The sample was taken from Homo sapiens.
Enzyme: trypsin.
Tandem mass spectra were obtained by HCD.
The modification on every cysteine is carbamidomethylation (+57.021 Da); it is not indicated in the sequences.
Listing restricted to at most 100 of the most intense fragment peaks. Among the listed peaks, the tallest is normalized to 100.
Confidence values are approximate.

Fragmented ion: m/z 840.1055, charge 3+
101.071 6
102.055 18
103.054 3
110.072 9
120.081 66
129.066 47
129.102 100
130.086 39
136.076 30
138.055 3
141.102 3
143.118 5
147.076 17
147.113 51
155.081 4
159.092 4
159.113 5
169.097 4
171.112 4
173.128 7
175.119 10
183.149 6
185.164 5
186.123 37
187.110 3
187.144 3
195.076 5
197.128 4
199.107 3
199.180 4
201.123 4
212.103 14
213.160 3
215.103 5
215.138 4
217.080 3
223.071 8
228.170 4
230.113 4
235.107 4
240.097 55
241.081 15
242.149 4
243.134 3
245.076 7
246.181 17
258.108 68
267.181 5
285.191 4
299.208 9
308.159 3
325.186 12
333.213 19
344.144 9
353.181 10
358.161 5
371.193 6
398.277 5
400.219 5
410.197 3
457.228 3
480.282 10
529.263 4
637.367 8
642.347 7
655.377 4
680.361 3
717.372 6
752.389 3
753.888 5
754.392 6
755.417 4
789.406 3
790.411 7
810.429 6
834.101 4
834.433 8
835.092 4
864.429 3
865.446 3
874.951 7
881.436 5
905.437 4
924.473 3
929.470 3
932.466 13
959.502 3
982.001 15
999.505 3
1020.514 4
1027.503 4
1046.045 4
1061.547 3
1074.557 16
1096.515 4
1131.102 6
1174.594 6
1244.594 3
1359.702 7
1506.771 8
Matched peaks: y1 +K 147.113, y2 +V 246.181, y3 +S 333.213, y4 +F 480.282, y6 +FY 790.411, y7 +D 905.437, y8 +R 1061.547, y11 +GQL 1359.702, y11 2+ 680.361, y12 +F 1506.771, y12 2+ 753.888, y13 2+ +I 810.429, y14 2+ +E 874.951, y15 2+ +D 932.466, y16 2+ +V 982.001, y17 2+ +K 1046.045, y18 2+ +G 1074.557, y19 2+ +I 1131.102, b2 +EQ 258.108, b3 +I 371.193, b6 +GKV 655.377, y1-H2O 129.102, y1-NH3 130.086, y2-H2O 228.170, b2-H2O 240.097, b2-NH3 241.081, b3-H2O 353.181, b6-H2O 637.367, b7-H2O 752.389, b8-H2O 881.436, b16-H2O 2+ 929.470, a1 102.055, a2 230.113, prec-H2O 3+ 834.101, prec-NH3 3+ 834.433, internal IG-CO 143.118, internal IG 171.112, internal GK 186.123, internal VD 215.103, internal EI-CO 215.138, internal DE-CO 217.080, internal FS 235.107, internal QI 242.149, internal EI 243.134, internal DE 245.076, internal GKV 285.191, internal IGK 299.208, internal VDE 344.144, internal DEI 358.161, internal IGKV 398.277, internal GKVD 400.219, internal VDEI 457.228, imm(Q) 101.071, imm(F) 120.081, imm(Y) 136.076, y12 2+ isotope 754.392
Ranked matches: {"EQIGKVDEIFGQLRDFYFSVK": "99%"}
PTMs: none; Cleavages seen: 16 of 20; Protein: H/ACA ribonucleoprotein complex subunit 1 (GAR1, Q9NY12); Position in protein: 108-128; Precursor neutral mass: 2517.295 Da; Residues whose order the peaks leave open: E1-Q2, G11-L13, F16-Y17